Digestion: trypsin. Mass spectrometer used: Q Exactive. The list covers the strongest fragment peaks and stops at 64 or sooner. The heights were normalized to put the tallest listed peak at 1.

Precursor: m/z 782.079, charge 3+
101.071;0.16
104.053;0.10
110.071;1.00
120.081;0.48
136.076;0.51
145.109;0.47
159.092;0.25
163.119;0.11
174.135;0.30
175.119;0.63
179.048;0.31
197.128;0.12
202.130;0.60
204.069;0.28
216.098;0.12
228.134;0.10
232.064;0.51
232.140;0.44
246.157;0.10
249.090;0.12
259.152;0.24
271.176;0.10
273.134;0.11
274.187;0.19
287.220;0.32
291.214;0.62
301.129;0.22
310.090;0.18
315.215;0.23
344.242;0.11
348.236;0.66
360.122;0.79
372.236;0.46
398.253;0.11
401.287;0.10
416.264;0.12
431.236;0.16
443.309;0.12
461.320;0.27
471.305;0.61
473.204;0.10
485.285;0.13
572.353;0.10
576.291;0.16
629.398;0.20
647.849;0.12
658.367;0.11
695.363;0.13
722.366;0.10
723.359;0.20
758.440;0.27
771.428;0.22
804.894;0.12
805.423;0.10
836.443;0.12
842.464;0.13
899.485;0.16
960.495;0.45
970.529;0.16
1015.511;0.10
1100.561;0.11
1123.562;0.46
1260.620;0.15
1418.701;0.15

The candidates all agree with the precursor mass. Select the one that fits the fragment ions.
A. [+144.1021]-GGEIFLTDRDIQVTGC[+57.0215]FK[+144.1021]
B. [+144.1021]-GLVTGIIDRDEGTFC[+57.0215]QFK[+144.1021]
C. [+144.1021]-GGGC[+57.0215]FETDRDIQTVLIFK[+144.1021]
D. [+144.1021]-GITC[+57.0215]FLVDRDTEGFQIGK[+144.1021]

The answer is D. Count the b and y ions that match: 3 for A, 5 for B, 3 for C and 12 for D.

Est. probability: 0.99
Peak assignments: 101.07 immonium Q | 120.08 immonium F | 145.11 tag ion | 174.14 a1 | 202.13 b1 | 274.19 y1-NH3 | 287.22 a2 | 291.21 y1 | 315.22 b2 | 348.24 y2 | 398.25 b3-H2O | 416.26 b3 | 443.31 y3-H2O | 461.32 y3 | 572.35 y4-NH3 | 576.29 b4 | 647.85 y10 2+ | 695.36 a5 | 723.36 b5 | 804.89 b13 2+ | 836.44 b6 | 1015.51 y16 2+
Probable second peptide in the scan: [+144.1021]-NLVWNAGALHYSDEVEIIR, 3+, precursor 781.75. Ions: 175.12 y1 | 372.24 b2 | 401.29 y3 | 471.31 b3 | 629.40 y5 | 758.44 y6 | 771.43 b5 | 842.46 b6 | 899.49 b7 | 960.50 y8 | 1123.56 y9 | 1260.62 y10